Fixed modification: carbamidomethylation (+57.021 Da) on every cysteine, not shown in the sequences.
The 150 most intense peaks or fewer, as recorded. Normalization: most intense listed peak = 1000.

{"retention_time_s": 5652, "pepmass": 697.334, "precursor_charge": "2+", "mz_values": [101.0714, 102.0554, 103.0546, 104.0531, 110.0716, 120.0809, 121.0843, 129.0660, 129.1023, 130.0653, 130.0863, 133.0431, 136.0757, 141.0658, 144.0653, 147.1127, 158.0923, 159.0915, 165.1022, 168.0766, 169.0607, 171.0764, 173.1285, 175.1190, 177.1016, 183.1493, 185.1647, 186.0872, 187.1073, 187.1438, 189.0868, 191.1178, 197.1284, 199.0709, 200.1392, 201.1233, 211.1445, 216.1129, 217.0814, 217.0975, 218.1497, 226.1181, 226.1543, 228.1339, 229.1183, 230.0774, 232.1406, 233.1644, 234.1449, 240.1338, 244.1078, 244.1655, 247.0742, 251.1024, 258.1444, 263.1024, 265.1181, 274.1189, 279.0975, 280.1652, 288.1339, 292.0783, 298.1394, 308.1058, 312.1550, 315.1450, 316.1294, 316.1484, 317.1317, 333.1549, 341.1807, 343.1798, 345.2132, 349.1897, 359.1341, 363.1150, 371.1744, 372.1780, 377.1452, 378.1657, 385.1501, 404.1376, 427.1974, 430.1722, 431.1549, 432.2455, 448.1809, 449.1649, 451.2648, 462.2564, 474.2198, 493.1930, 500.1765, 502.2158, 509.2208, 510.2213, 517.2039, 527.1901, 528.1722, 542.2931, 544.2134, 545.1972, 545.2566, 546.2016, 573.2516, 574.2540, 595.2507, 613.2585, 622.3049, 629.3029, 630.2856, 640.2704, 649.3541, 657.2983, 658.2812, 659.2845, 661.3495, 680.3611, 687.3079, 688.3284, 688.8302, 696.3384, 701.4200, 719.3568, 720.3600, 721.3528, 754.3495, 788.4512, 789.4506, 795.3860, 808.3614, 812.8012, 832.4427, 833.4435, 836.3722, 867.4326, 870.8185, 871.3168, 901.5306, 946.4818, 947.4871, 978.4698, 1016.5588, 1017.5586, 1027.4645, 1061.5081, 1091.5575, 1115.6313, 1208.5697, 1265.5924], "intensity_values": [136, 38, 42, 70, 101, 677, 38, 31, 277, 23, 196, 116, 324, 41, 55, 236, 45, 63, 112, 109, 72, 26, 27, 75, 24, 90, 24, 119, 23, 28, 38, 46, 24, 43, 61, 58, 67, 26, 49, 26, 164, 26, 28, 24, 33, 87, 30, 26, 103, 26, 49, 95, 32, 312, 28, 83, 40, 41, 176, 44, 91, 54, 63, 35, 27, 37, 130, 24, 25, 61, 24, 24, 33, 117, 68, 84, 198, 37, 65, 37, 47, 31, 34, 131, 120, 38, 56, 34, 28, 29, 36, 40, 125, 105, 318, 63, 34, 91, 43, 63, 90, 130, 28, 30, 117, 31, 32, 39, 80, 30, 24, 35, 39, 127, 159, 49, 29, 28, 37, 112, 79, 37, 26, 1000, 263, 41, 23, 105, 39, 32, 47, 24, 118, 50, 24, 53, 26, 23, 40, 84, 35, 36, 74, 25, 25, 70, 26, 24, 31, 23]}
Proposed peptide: QGFN[+0.9840]NLPICMAK
ID confidence: confident, 99%
Calculated mass: 1392.6530 Da
Matched intensity: 61%
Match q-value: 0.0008
Precursor neutral mass: 1392.653 Da
Order not fixed by the main ion series: none
Labelled peaks:
* 101.0714 = a1
* 104.0531 = Imm-M
* 120.0809 = Imm-F
* 121.0843 = Imm-F iso1
* 129.1023 = y1-H2O
* 130.0863 = y1-NH3
* 133.0431 = Imm-C(cam)
* 147.1127 = y1
* 158.0923 = a2
* 168.0766 = b2-H2O
* 169.0607 = b2-NH3
* 183.1493 = internal LP-CO
* 186.0872 = b2
* 200.1392 = y2-H2O
* 201.1233 = y2-NH3
* 211.1445 = internal LP
* 218.1497 = y2
* 228.1339 = internal NL
* 230.0774 = internal N[+0.9840]N
* 263.1024 = internal FN[+0.9840]
* 292.0783 = internal CM
* 315.1450 = b3-H2O
* 316.1294 = b3-NH3
* 317.1317 = b3-NH3 iso1
* 333.1549 = b3
* 349.1897 = y3
* 363.1150 = internal CMA
* 371.1744 = internal PIC
* 372.1780 = internal PIC iso1
* 377.1452 = internal FN[+0.9840]N
* 430.1722 = b4-H2O
* 431.1549 = b4-NH3
* 448.1809 = b4
* 502.2158 = internal PICM
* 509.2208 = y4
* 510.2213 = y4 iso1
* 544.2134 = b5-H2O
* 545.1972 = b5-NH3
* 546.2016 = b5-NH3 iso1
* 573.2516 = internal PICMA
* 574.2540 = internal PICMA iso1
* 622.3049 = y5
* 657.2983 = b6-H2O
* 658.2812 = b6-NH3
* 659.2845 = b6-NH3 iso1
* 688.3284 = prec-H2O²⁺
* 688.8302 = prec-H2O²⁺ iso1
* 719.3568 = y6
* 720.3600 = y6 iso1
* 754.3495 = b7-H2O
* 832.4427 = y7
* 833.4435 = y7 iso1
* 867.4326 = b8-H2O
* 946.4818 = y8
* 947.4871 = y8 iso1
* 1027.4645 = b9-H2O
* 1061.5081 = y9
* 1208.5697 = y10
* 1265.5924 = y11

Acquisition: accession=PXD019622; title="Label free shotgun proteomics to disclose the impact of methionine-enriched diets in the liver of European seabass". Organism(s): Dicentrarchus labrax. Sample details: material: liver; time: 85 days of feeding. Proteolysis was carried out with trypsin. The peptides were measured on Q Exactive.